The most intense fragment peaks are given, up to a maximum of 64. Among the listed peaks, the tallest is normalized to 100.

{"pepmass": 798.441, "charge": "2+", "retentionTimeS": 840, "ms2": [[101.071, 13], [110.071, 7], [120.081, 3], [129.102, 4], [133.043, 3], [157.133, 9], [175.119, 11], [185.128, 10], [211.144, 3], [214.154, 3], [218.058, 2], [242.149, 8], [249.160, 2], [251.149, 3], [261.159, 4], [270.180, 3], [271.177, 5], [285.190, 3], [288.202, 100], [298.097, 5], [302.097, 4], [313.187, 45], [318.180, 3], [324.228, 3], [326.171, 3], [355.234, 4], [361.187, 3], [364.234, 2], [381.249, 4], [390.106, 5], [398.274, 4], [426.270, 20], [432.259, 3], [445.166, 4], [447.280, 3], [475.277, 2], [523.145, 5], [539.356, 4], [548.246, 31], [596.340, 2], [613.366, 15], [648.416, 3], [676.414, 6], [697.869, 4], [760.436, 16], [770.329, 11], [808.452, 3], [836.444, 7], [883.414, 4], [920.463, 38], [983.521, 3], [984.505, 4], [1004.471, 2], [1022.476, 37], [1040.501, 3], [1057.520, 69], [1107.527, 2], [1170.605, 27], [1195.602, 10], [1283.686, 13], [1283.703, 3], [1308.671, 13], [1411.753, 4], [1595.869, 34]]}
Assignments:
| m/z | ion |
|---|---|
| 175.119 | y1 |
| 288.202 | y2 |
| 613.366 | y5 |
| 760.436 | y6 |
| 920.463 | y7 |
| 1057.520 | y8 |
| 1170.605 | y9 |
| 1283.686 | y10 |
| 1411.753 | y11 |
| 185.128 | b2 |
| 313.187 | b3 |
| 426.270 | b4 |
| 539.356 | b5 |
| 676.414 | b6 |
| 836.444 | b7 |
| 983.521 | b8 |
| 1308.671 | b11 |
| 271.177 | y2-NH3 |
| 596.340 | y5-NH3 |
| 1040.501 | y8-NH3 |
| 697.869 | y11-NH3²⁺ |
| 157.133 | a2 |
| 285.190 | a3 |
| 398.274 | a4 |
| 648.416 | a6 |
| 808.452 | a7 |
| 1595.869 | parent |
| 211.144 | internal PL |
| 214.154 | internal LQ-CO |
| 242.149 | internal LQ |
| 251.149 | internal LH |
| 298.097 | internal HC[Carbamidomethyl] |
| 326.171 | internal PLD |
| 355.234 | internal LQL |
| 364.234 | internal LLH |
| 445.166 | internal HC[Carbamidomethyl]F |
| 101.071 | Q immonium |
| 110.071 | H immonium |
| 120.081 | F immonium |
| 133.043 | C(cam) immonium |
Peptide: ALQLLHC[Carbamidomethyl]FPLDIR (near certain, 99%)
Modifications: carbamidomethylation on C7
Calculated mass: 1594.8654 Da
Matched intensity: 78%
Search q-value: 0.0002
Precursor neutral mass: 1594.867 Da
Order taken from the database: A1-L2, P9-D11

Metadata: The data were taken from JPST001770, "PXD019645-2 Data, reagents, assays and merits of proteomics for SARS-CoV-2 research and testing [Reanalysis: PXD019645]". For digestion, trypsin was used. The instrument was Orbitrap Fusion Lumos.